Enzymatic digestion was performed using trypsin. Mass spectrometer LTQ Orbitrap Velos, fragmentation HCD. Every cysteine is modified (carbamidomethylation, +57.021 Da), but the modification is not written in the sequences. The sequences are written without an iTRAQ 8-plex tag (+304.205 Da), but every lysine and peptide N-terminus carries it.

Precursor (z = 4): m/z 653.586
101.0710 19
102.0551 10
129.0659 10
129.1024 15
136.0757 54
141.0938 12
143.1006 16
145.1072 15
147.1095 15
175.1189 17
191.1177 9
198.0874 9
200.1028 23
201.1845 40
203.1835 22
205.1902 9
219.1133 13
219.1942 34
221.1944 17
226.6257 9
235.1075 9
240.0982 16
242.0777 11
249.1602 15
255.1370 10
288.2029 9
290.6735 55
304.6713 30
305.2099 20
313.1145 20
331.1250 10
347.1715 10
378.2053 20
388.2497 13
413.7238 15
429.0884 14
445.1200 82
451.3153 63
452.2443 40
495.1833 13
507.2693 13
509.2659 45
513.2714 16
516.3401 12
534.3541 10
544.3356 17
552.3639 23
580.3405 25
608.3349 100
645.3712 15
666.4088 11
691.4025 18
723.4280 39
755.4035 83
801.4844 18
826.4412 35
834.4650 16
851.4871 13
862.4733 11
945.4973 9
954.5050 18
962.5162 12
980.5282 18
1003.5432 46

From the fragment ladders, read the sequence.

With m/z 653.586 and charge 4+, the precursor has a neutral mass of 2610.315 Da.

y series from the C-terminal end, starting value H2O + H+ (19.018):
y1 451.3153: +432.2975 = K(+304.21)
y2 552.3639: +101.0486 = T
y3 666.4088: +114.0449 = N
y4 723.4280: +57.0192 = G
y5 851.4871: +128.0591 = Q
y6 980.5282: +129.0411 = E
End of the y ladder to MH+: 1630.79 = unidentified residues

b ladder, read from the N-terminal end, beginning with a proton (1.007):
b1 452.2443: +451.2370 = M(+15.99) with the terminal +304.21
b2 509.2659: +57.0216 = G
b3 608.3349: +99.0690 = V
b4 755.4035: +147.0686 = F
b5 826.4412: +71.0377 = A
b6 954.5050: +128.0638 = Q

Given the precursor mass, the b ion at 954.5050 and the y ion at 980.5282 break bonds that are 677.30 apart: unidentified residues

The steps fix M[Oxidation]GVFAQ<gap 677.30>EQGNTK, where a mass stands for residues that they leave open.

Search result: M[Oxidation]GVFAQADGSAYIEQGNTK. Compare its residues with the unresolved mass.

677.30 = ADGSAYI (calculated 677.302)
The whole peptide comes to 2610.321 Da, against 2610.315 measured.

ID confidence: secure
Peak annotations:
b(3)+: 608.3349
b(4)+: 755.4035
y(1)+: 451.3153
Y immonium: 136.0757
b(2)+: 509.2659
b(1)+: 452.2443
y(4)+: 723.4280
b(5)+: 826.4412
a(3)+: 580.3405
int AQ: 200.1028
y(2)+: 552.3639
intact tag: 305.2099
Q immonium: 101.0710
y(6)+: 980.5282
b(6)+: 954.5050
b(4)-CH4SO+: 691.4025
b(3)-CH4SO+: 544.3356
y(5)-NH3+: 834.4650
int FA: 219.1133
y(5)+: 851.4871
y(6)-H2O+: 962.5162
y(3)+: 666.4088
y(2)-H2O+: 534.3541
E immonium: 102.0551
int ADGS: 331.1250
int FAQ: 347.1715
int FA-CO: 191.1177
int AY: 235.1075